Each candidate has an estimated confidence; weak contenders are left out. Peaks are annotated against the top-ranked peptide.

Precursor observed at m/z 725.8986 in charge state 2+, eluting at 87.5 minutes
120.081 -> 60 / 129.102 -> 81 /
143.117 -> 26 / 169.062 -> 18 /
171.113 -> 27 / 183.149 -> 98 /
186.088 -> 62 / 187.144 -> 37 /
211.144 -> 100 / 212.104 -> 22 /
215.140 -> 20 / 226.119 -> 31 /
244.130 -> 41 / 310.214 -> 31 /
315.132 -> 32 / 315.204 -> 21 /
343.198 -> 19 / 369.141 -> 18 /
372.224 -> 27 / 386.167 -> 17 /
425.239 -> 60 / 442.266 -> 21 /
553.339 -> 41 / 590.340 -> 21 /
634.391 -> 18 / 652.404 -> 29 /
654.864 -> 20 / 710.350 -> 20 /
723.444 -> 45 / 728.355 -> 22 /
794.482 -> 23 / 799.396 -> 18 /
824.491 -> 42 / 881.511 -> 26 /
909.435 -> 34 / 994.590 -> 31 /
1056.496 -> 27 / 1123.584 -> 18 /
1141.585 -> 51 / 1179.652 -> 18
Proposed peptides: not identified
Observed mass: 1449.783 Da

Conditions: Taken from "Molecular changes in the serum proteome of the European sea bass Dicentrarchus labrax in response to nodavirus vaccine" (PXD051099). The origin of the sample is Dicentrarchus labrax. Enzyme: trypsin. Instrument for these spectra: Orbitrap Exploris 480.